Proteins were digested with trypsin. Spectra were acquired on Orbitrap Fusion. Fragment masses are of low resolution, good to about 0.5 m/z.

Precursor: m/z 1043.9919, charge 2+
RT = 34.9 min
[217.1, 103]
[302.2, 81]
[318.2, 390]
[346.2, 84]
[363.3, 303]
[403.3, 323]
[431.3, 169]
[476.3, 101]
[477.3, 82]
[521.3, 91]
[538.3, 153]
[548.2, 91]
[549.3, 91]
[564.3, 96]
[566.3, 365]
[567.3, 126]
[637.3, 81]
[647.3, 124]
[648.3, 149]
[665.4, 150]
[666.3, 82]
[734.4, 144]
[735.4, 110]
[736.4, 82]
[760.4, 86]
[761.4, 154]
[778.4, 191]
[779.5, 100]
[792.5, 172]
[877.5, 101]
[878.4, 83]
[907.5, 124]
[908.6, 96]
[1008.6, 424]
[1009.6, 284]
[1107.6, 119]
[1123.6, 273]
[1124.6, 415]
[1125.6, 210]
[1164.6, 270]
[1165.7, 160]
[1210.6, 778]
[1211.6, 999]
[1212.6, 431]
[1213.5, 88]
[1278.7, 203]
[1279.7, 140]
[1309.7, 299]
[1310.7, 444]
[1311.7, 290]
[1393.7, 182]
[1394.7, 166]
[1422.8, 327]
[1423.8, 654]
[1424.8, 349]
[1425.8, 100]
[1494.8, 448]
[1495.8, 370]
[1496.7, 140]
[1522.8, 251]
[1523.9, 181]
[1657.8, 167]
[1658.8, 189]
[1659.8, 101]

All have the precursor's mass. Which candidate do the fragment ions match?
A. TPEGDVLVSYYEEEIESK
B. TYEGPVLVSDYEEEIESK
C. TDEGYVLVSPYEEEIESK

Answer: C, TDEGYVLVSPYEEEIESK. How many b and y ions does each candidate match? 3 for A, 6 for B and 15 for C.

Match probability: 99%
Identified fragments: 363.3 y3, 476.3 y4, 734.4 y6, 1123.6 y9, 1210.6 y10, 1309.7 y11, 1422.8 y12, 217.1 b2, 346.2 b3, 403.3 b4, 566.3 b5, 665.4 b6, 778.4 b7, 877.5 b8, 548.2 b5-H2O, 647.3 b6-H2O, 648.3 b6-NH3, 760.4 b7-H2O, 318.2 a3, 538.3 a5, 637.3 a6, 761.4 y13²⁺ or b7-NH3, 567.3 b5+i, 666.3 b6+i, 779.5 b7+i